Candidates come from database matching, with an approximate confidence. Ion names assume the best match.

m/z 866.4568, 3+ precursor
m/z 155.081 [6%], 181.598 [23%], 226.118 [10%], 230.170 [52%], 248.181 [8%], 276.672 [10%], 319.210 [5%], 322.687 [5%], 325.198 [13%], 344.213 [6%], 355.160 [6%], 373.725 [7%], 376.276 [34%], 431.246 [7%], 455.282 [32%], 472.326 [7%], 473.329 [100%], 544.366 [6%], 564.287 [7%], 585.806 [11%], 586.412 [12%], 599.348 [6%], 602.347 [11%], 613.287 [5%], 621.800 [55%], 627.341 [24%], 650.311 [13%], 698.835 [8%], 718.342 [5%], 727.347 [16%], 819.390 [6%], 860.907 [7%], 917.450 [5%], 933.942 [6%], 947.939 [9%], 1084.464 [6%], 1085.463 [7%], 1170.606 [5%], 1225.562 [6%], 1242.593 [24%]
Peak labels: 473.329: y2 | 621.800: b9^2+ | 230.170: whole tag | 376.276: y1 | 1242.593: b9 | 627.341: b4-NH3 | 727.347: b12^2+ | 650.311: b10^2+ | 586.412: y3 | 226.118: int(PQ) | 947.939: b17-H2O^2+ | 698.835: b11^2+ | 564.287: b8^2+ | 860.907: b15-H2O^2+ | 431.246: b2 | 344.213: b1 | 355.160: int(PQE) | 1225.562: b9-NH3 | 155.081: int(GP) | 819.390: b14^2+ | 322.687: b4^2+ | 613.287: b9-NH3^2+ | 718.342: b12-H2O^2+
Peptide matches:
1) (tmt)-NSGRPQEEDGPGPSTSSVIPK(tmt) - 0.99
Elemental formula: C104[13C]8H183N29[15N]2O39 | Monoisotopic mass: 2596.3499 Da | Share of listed intensity explained: 71% | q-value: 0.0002 | Neutral mass: 2596.349 Da | Order not shown by the fragments: G3-R4, P5-E8, P13-S14, T15-V18

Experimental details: This sample is of Rattus norvegicus origin. Sample conditions: material: whole brain. For digestion, trypsin was used. Run on Orbitrap Fusion, fragmented with HCD.